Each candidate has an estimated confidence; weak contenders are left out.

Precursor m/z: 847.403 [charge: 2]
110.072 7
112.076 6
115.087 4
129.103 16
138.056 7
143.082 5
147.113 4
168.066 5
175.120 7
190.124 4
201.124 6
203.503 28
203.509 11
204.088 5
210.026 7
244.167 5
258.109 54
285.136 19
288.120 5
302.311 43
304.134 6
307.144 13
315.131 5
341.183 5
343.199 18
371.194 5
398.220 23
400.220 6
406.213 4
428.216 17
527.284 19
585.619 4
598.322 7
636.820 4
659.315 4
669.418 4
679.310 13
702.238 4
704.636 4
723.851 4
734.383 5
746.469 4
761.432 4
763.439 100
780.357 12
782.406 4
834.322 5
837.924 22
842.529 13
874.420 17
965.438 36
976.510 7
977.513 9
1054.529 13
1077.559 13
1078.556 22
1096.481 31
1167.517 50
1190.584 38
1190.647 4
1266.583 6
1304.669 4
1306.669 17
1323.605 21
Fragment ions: y1 = 147.11, y2 = 307.14, y3 = 406.21, y6 = 679.31, y7 = 780.36, y9 = 965.44, y10 = 1096.48, y11 = 1167.52, y12 = 1266.58, y13 = 1323.61, b2 = 143.08, b3 = 258.11, b4 = 371.19, b5 = 428.22, b6 = 527.28, b7 = 598.32, y1-H2O = 129.10, a2 = 115.09, a4 = 343.20, a5 = 400.22
Candidates, best first:
- AADIGVAMGQTGTDVC[Carbamidomethyl]K, probability 0.99
Monoisotopic mass: 1692.7811 Da
Bonds covered: 12 of 16
Source protein: Calcium-transporting ATPase type 2C member 1 (ATP2C1, P57709)
Residues: 688-704
Taxon: Bos taurus
Observed mass: 1692.791 Da
Order taken from the database: G9-Q10, G12-D14

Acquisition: Origin (species): Bos taurus. The study tests whether a physiologically relevant residual level of MEHP (20 nM) during in vitro maturation of bovine oocytes alters the oocytes and the blastocysts derived from them. The oocytes were matured with or without MEHP for 22 h, and a feasibility proteomic comparison was made on pools of 200 mature oocytes per group (control and MEHP). The sample: material: in vitro matured oocytes (pool of 200). Digestion protease: trypsin. Analysis was carried out on Q Exactive.